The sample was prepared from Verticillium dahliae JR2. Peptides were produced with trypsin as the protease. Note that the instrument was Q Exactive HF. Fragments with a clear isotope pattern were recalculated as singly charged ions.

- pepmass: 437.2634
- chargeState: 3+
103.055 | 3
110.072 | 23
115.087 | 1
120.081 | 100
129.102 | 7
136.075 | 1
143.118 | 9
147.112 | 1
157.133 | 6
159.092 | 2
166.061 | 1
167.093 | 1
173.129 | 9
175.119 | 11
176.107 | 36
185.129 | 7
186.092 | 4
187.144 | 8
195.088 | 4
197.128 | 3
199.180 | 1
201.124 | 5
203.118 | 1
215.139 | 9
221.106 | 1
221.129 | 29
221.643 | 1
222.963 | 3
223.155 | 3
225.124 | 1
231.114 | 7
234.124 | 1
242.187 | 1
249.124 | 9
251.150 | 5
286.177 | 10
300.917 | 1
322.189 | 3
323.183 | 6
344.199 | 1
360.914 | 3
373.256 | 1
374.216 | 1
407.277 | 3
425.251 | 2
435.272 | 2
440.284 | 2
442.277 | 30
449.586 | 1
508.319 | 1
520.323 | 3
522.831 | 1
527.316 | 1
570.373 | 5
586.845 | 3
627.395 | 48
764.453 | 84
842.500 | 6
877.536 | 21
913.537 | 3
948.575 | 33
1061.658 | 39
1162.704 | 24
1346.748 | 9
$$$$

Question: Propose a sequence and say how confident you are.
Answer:
- FTLALHGKPGIR - 0.99

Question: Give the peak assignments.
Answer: F immonium at 120.081, y7 at 764.453, y6 at 627.395, y10 at 1061.658, y9 at 948.575, y4 at 442.277, a2 at 221.129, y11 at 1162.704, H immonium at 110.072, y8 at 877.536, y1 at 175.119, int. TLA at 286.177, b2 at 249.124, int. TL at 215.139, int. TL-CO at 187.144, int. LA at 185.129, b2-H2O at 231.114, int. HGK at 323.183, int. LA-CO at 157.133, y5 at 570.373, int. LH at 251.150, int. HG at 195.088, int. ALH at 322.189, int. LH-CO at 223.155, int. TL-H2O at 197.128, y4-NH3 at 425.251, int. LALH at 435.272, int. HG-CO at 167.093, y7-NH3++ at 374.216, b3-H2O at 344.199, y4++ at 221.643